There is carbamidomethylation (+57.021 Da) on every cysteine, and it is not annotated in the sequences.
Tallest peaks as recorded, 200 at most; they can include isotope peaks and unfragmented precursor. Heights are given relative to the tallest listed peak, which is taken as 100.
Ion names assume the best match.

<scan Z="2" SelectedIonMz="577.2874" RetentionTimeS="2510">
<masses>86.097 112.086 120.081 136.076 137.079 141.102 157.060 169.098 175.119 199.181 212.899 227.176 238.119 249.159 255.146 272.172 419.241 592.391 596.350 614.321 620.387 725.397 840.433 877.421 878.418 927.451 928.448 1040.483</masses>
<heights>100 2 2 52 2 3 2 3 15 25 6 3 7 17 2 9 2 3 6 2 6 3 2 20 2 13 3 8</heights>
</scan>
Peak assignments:
- immonium L/I, 86.097
- immonium R-NH3, 112.086
- immonium Y, 136.076
- immonium Y M+1, 137.079
- y(1), 175.119
- a(2), 249.159
- y(3), 419.241
- y(8), 877.421
- y(8) M+1, 878.418
- y(9), 1040.483
Likeliest peptide: IYGGTNEIMR 90%
Modifications: none; Molecular formula: C49H80N14O16S; Error: +0.4 ppm; Bonds covered: 4 of 9; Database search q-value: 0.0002; Observed mass: 1152.560 Da; Order not shown by the fragments: G3-E7, I8-M9

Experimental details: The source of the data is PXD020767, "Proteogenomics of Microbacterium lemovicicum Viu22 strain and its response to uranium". Sample origin: Microbacterium sp. LEw-1055. Recorded for this sample: strain: Viu22. The digesting enzyme was trypsin. The peptides were measured on Q Exactive HF.